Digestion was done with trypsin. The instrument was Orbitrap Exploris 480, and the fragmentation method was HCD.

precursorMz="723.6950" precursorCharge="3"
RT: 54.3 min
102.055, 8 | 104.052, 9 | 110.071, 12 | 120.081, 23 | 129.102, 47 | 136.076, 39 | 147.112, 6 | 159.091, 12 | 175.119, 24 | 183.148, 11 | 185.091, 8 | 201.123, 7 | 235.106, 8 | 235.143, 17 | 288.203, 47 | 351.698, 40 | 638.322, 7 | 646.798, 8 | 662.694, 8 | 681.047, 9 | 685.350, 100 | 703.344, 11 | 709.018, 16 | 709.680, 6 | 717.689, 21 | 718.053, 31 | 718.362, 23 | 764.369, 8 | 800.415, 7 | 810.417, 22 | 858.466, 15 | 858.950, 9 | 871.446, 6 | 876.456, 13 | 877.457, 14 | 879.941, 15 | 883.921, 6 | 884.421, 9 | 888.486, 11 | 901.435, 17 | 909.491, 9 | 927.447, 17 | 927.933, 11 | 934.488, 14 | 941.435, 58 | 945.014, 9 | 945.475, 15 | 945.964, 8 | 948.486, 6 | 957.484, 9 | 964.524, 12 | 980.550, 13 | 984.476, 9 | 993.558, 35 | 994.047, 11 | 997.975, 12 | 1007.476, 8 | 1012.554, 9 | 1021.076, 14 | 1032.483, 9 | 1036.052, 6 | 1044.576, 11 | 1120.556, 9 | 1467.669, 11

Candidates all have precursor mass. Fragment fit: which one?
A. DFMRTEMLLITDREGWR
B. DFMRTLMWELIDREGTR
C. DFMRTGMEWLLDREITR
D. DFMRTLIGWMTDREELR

Choice D, DFMRTLIGWMTDREELR. b and y ions that find a matching peak: 3 for A, 5 for B, 3 for C and 13 for D.

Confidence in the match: almost certain, 99%
Identified fragments: imm. E 102.055, imm. M 104.052, imm. F 120.081, imm. W 159.091, y1 175.119, a2 235.106, y2 288.203, y5^2 351.698, y10^2 646.798, y5-NH3 685.350, y11^2 703.344, precursor-H2O^3 717.689, b6 764.369, y13^2 810.417, b7 877.457, y14-NH3^2 879.941, y7-NH3 901.435, b8 934.488, b15^2 941.435, y15-NH3^2 945.475, b16^2 997.975, y8-NH3 1032.483, b9 1120.556, b12 1467.669